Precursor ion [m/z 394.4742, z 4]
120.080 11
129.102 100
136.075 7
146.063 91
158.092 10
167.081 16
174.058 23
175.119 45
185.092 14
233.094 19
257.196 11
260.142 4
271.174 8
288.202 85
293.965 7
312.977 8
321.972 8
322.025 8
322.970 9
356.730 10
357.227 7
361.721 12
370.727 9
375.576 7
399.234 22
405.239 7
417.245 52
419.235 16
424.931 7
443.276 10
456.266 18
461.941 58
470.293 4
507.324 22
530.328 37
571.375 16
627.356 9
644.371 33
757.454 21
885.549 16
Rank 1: [+42.0106]-MEMKKKINLELR
Conf.: 99%
Elemental formula: C68H123N19O19S2 | Precursor error: -0.5 ppm | Share of listed intensity explained: 58% | Cleavages seen: 11 of 11 | Protein match: Acidic leucine-rich nuclear phosphoprotein 32 family member E (ANP32E, Q9BTT0) | Species: Homo sapiens | Measured neutral mass: 1573.868 Da | Order not fixed by the main ion series: none
Fragment matches: {"a1": 146.063, "y2": 288.202, "y3": 417.245, "y1": 175.119, "y4": 530.328, "y5": 644.371, "b1": 174.058, "y8++": 507.324, "y3-H2O": 399.234, "y6": 757.454, "y9++": 571.375, "y7": 885.549, "int(KK)": 257.196, "y1-NH3": 158.092, "y7++": 443.276, "y2-NH3": 271.174, "y10+++": 424.931, "int(MK)": 260.142}

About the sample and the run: Sampled organism(s): Homo sapiens. Experimental condition: clinical group: rheumatoid arthritis; material: CD14+ monocytes; method: LC-MS/MS Q Exactive. Protease used: trypsin. Fragmentation: HCD.